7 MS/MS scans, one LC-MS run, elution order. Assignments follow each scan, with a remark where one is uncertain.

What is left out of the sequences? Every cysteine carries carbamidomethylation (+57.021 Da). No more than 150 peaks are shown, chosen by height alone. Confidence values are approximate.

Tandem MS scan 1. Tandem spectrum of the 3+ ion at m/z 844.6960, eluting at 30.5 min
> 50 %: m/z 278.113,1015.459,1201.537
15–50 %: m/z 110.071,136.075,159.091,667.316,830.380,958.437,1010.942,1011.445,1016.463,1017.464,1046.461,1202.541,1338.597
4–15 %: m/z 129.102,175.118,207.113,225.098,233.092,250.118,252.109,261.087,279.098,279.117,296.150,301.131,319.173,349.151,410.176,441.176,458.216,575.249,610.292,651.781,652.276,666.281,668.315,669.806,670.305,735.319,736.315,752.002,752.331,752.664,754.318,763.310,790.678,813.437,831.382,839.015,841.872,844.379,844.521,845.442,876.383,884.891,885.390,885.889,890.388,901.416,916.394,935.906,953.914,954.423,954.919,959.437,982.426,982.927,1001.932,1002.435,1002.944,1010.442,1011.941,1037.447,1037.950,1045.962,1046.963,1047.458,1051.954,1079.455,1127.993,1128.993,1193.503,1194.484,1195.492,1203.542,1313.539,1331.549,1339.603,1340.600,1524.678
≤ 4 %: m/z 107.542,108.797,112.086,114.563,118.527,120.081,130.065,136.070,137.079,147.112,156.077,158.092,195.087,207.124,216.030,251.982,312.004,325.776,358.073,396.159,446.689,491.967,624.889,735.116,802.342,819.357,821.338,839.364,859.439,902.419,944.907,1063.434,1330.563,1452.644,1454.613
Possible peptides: {"YNYAGGHSGTAN[Deamidated]HWGGAYGGSFGSR": "fairly high, 95%"}
Monoisotopic mass: 2531.0639 Da | Mass error: +0.9 ppm | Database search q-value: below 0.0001
Fragment matches: {"175.118": "y(1)", "319.173": "y(3)", "610.292": "y(6)", "667.316": "y(7)", "830.380": "y(8)", "901.416": "y(9)", "958.437": "y(10)", "1015.459": "y(11)", "1201.537": "y(12)", "1338.597": "y(13)", "669.806": "y(13)^2+", "1524.678": "y(15)", "841.872": "y(17)^2+", "953.914": "y(19)^2+", "982.426": "y(20)^2+", "1010.942": "y(21)^2+", "1046.461": "y(22)^2+", "1127.993": "y(23)^2+", "752.331": "y(23)^3+", "278.113": "b(2)", "441.176": "b(3)", "763.310": "b(7)", "1079.455": "b(11)", "1194.484": "b(12)", "1331.549": "b(13)", "666.281": "b(13)^2+", "158.092": "y(1)-17", "754.318": "y(15)-17^2+", "876.383": "y(18)-18^2+", "944.907": "y(19)-18^2+", "1001.932": "y(21)-18^2+", "1002.435": "y(21)-17^2+", "1037.447": "y(22)-18^2+", "261.087": "b(2)-17", "1313.539": "b(13)-18", "250.118": "a(2)", "735.319": "a(7)", "839.015": "precursor-17^3+", "195.087": "internal GH", "225.098": "internal HS", "252.109": "internal GGH", "301.131": "internal WGG", "349.151": "internal NYA", "110.071": "H immonium", "112.086": "R-17 immonium", "120.081": "F immonium", "136.075": "Y immonium", "159.091": "W immonium", "137.079": "Y immonium iso1", "279.117": "b(2) iso1", "668.315": "y(7) iso1", "670.305": "y(13)^2+ iso1", "752.664": "y(23)^3+ iso1", "831.382": "y(8) iso1", "902.419": "y(9) iso1", "954.423": "y(19)^2+ iso1", "954.919": "y(19)^2+ iso2", "959.437": "y(10) iso1", "982.927": "y(20)^2+ iso1", "1002.944": "y(21)-17^2+ iso1", "1011.445": "y(21)^2+ iso1", "1011.941": "y(21)^2+ iso2", "1016.463": "y(11) iso1", "1017.464": "y(11) iso2", "1037.950": "y(22)-18^2+ iso1", "1046.963": "y(22)^2+ iso1", "1047.458": "y(22)^2+ iso2", "1195.492": "b(12) iso1", "1202.541": "y(12) iso1", "1203.542": "y(12) iso2", "1339.603": "y(13) iso1", "1340.600": "y(13) iso2"}

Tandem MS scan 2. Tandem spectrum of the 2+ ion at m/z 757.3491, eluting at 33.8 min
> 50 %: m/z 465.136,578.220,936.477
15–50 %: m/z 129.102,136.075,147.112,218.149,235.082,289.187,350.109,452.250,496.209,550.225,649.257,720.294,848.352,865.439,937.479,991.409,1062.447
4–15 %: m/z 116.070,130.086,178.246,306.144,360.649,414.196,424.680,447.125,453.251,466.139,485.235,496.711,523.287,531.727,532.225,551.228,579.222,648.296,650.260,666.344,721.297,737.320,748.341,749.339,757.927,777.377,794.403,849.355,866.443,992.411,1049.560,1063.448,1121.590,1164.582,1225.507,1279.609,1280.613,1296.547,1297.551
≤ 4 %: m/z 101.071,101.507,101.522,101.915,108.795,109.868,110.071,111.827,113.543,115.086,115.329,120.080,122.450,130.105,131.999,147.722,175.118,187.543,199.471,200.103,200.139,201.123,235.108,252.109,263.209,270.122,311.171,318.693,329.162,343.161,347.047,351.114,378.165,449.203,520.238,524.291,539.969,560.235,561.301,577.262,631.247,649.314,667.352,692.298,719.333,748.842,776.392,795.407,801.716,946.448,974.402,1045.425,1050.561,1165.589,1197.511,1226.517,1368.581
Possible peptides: {"HN[Ammonia-loss]DEIAAQEAYAAK": "medium, 75%"}
Fragment matches: {"147.112": "y(1)", "218.149": "y(2)", "289.187": "y(3)", "452.250": "y(4)", "523.287": "y(5)", "1164.582": "y(11)", "1279.609": "y(12)", "235.082": "b(2)", "350.109": "b(3)", "991.409": "b(9)", "496.209": "b(9)^2+", "1062.447": "b(10)", "531.727": "b(10)^2+", "1225.507": "b(11)", "1296.547": "b(12)", "129.102": "y(1)-18", "130.086": "y(1)-17", "200.139": "y(2)-18", "201.123": "y(2)-17", "1045.425": "b(10)-17", "1197.511": "a(11)", "748.341": "precursor-18^2+", "306.144": "internal AYA", "101.071": "Q immonium", "110.071": "H immonium", "136.075": "Y immonium", "130.105": "y(1)-18 iso1", "351.114": "b(3) iso1", "453.251": "y(4) iso1", "496.711": "b(9)^2+ iso1", "524.291": "y(5) iso1", "532.225": "b(10)^2+ iso1", "748.842": "precursor-18^2+ iso1", "749.339": "precursor-18^2+ iso2", "992.411": "b(9) iso1", "1063.448": "b(10) iso1", "1165.589": "y(11) iso1", "1226.517": "b(11) iso1", "1280.613": "y(12) iso1", "1297.551": "b(12) iso1"}

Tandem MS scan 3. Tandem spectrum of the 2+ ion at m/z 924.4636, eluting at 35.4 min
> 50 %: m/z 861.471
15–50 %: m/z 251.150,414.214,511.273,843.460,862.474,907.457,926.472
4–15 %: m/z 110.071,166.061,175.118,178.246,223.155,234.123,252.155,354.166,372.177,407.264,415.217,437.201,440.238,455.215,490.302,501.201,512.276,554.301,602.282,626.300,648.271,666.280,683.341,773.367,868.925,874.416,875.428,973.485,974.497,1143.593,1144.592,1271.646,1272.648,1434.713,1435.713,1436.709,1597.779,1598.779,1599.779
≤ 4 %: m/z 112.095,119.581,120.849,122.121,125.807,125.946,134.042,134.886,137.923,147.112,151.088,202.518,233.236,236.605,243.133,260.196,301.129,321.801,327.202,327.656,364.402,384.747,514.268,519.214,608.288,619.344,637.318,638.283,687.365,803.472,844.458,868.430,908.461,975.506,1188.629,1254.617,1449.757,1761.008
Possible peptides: {"LHYYQGLVTFN[Deamidated]AGAHR": "high, 99%"}
Monoisotopic mass: 1846.9115 Da | Mass error: +0.6 ppm | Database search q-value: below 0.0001
Fragment matches: {"175.118": "y(1)", "440.238": "y(4)", "511.273": "y(5)", "626.300": "y(6)", "773.367": "y(7)", "874.416": "y(8)", "973.485": "y(9)", "1143.593": "y(11)", "1271.646": "y(12)", "1434.713": "y(13)", "1597.779": "y(14)", "251.150": "b(2)", "414.214": "b(3)", "1254.617": "y(12)-17", "223.155": "a(2)", "110.071": "H immonium", "252.155": "b(2) iso1", "415.217": "b(3) iso1", "512.276": "y(5) iso1", "974.497": "y(9) iso1", "975.506": "y(9) iso2", "1144.592": "y(11) iso1", "1272.648": "y(12) iso1", "1435.713": "y(13) iso1", "1436.709": "y(13) iso2", "1598.779": "y(14) iso1", "1599.779": "y(14) iso2"}

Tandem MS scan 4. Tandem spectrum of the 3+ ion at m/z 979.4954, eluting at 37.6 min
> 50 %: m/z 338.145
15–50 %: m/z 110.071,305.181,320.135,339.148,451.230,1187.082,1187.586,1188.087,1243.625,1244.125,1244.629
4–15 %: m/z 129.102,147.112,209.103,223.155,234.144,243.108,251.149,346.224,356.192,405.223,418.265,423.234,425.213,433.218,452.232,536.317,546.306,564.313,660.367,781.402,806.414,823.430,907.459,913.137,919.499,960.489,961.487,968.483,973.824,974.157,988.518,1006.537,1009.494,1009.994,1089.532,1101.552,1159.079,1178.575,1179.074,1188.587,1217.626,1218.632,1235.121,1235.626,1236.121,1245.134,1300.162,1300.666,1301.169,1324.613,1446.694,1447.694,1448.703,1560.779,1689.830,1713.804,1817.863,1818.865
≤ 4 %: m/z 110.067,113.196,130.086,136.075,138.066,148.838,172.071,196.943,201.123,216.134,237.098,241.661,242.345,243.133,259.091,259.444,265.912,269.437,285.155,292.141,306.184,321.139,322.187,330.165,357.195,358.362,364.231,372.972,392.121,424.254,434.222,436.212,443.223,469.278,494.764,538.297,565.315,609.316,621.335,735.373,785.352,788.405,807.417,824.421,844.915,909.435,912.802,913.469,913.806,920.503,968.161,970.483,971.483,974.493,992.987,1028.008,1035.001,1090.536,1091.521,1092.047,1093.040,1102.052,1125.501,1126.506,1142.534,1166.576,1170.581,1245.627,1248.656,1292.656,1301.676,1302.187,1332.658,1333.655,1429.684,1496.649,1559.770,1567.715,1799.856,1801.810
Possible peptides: no peptide assigned

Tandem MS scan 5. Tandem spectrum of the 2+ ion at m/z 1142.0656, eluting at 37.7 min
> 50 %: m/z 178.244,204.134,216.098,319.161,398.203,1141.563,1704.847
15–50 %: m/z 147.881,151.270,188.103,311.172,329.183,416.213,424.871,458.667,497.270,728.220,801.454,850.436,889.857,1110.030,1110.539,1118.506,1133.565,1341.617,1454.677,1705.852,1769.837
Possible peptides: {"NTLSVSGGLLM[Oxidation]QTNGKEFAN[Deamidated]GK": "medium, 75%", "NTLSVSGGLLM[Oxidation]QTN[Deamidated]GKEFANGK": "very low, 10%"}
Fragment matches (first sequence): {"204.134": "y(2)", "319.161": "y(3)", "1341.617": "y(12)", "216.098": "b(2)", "329.183": "b(3)", "416.213": "b(4)", "1704.847": "y(17)-64", "311.172": "b(3)-18", "398.203": "b(4)-18", "497.270": "b(5)-18", "188.103": "a(2)", "1133.565": "precursor-17^2+", "1705.852": "y(17)-64 iso1"}

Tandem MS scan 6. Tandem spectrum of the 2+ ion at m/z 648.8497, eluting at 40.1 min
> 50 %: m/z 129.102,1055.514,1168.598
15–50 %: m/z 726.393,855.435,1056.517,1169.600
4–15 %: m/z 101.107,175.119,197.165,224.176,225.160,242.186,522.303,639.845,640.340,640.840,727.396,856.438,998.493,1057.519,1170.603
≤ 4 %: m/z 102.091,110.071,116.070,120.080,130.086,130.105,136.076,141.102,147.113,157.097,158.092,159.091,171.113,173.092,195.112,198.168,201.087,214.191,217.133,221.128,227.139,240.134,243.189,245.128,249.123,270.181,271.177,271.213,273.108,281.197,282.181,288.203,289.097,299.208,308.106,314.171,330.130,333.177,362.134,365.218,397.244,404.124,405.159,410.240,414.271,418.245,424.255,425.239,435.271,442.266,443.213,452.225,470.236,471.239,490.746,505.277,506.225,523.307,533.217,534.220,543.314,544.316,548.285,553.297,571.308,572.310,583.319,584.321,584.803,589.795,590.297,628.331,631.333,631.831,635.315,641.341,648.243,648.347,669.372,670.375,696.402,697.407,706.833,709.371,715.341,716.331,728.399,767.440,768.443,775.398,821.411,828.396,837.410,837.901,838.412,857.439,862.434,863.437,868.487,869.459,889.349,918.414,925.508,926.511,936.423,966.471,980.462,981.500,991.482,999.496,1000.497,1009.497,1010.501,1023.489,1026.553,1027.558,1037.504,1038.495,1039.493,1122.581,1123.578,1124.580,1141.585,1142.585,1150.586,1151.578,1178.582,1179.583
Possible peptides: {"KLGE[Methyl]EGFSFLR": "fairly high, 90%"}
Monoisotopic mass: 1295.6874 Da | Mass error: -2.0 ppm | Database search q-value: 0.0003
Fragment matches: {"175.119": "y(1)", "288.203": "y(2)", "435.271": "y(3)", "522.303": "y(4)", "669.372": "y(5)", "726.393": "y(6)", "855.435": "y(7)", "998.493": "y(8)", "1055.514": "y(9)", "1168.598": "y(10)", "584.803": "y(10)^2+", "242.186": "b(2)", "299.208": "b(3)", "442.266": "b(4)", "571.308": "b(5)", "628.331": "b(6)", "775.398": "b(7)", "862.434": "b(8)", "1009.497": "b(9)", "1122.581": "b(10)", "158.092": "y(1)-17", "271.177": "y(2)-17", "418.245": "y(3)-17", "505.277": "y(4)-17", "709.371": "y(6)-17", "490.746": "y(8)-18^2+", "1037.504": "y(9)-18", "1038.495": "y(9)-17", "1150.586": "y(10)-18", "224.176": "b(2)-18", "225.160": "b(2)-17", "281.197": "b(3)-18", "282.181": "b(3)-17", "424.255": "b(4)-18", "425.239": "b(4)-17", "553.297": "b(5)-18", "991.482": "b(9)-18", "101.107": "a(1)", "214.191": "a(2)", "271.213": "a(3)", "414.271": "a(4)", "543.314": "a(5)", "981.500": "a(9)", "639.845": "precursor-18^2+", "640.340": "precursor-17^2+", "171.113": "internal LG", "173.092": "internal GE[Methyl]-28", "201.087": "internal GE[Methyl]", "273.108": "internal E[Methyl]E", "314.171": "internal LGE[Methyl]", "330.130": "internal GE[Methyl]E", "443.213": "internal LGE[Methyl]E", "120.080": "F immonium", "243.189": "b(2) iso1", "523.307": "y(4) iso1", "544.316": "a(5) iso1", "572.310": "b(5) iso1", "640.840": "precursor-17^2+ iso1", "641.341": "precursor-17^2+ iso2", "670.375": "y(5) iso1", "727.396": "y(6) iso1", "728.399": "y(6) iso2", "856.438": "y(7) iso1", "857.439": "y(7) iso2", "863.437": "b(8) iso1", "999.496": "y(8) iso1", "1000.497": "y(8) iso2", "1010.501": "b(9) iso1", "1039.493": "y(9)-17 iso1", "1056.517": "y(9) iso1", "1057.519": "y(9) iso2", "1123.578": "b(10) iso1", "1124.580": "b(10) iso2", "1169.600": "y(10) iso1", "1170.603": "y(10) iso2"}

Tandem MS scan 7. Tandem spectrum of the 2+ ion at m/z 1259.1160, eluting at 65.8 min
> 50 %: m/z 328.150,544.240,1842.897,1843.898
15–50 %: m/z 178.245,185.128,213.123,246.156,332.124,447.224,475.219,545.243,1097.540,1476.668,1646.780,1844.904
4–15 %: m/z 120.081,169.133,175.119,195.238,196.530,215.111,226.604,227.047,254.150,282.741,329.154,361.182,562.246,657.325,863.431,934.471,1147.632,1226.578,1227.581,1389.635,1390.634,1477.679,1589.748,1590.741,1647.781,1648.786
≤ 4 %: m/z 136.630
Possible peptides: {"[Delta:H(2)C(2)]-SVDFSIPVGLSYEYANFQLDAR": "fairly high, 90%"}
Monoisotopic mass: 2516.2224 Da | Mass error: -1.9 ppm | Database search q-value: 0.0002
Fragment matches: {"175.119": "y(1)", "246.156": "y(2)", "361.182": "y(3)", "863.431": "y(7)", "934.471": "y(8)", "1097.540": "y(9)", "1226.578": "y(10)", "1389.635": "y(11)", "1476.668": "y(12)", "1589.748": "y(13)", "1646.780": "y(14)", "1842.897": "y(16)", "213.123": "b(2)", "328.150": "b(3)", "475.219": "b(4)", "562.246": "b(5)", "544.240": "b(5)-18", "657.325": "b(6)-18", "185.128": "a(2)", "447.224": "a(4)", "254.150": "internal PVG", "120.081": "F immonium", "329.154": "b(3) iso1", "545.243": "b(5)-18 iso1", "1227.581": "y(10) iso1", "1390.634": "y(11) iso1", "1477.679": "y(12) iso1", "1590.741": "y(13) iso1", "1647.781": "y(14) iso1", "1648.786": "y(14) iso2", "1843.898": "y(16) iso1", "1844.904": "y(16) iso2"}

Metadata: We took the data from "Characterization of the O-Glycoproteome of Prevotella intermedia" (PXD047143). The analysed material came from Prevotella intermedia ATCC 25611 = DSM 20706. Cells lysed and fractionated; SDS-PAGE into 12 gel segments, in-gel trypsin digestion; Dionex UHPLC with Orbitrap Fusion Lumos, FAIMS, HCD/CID/ETD/EThcD. Recorded for this sample: strain: ATCC 25611. Digestion was done with trypsin. Run on Orbitrap Fusion Lumos.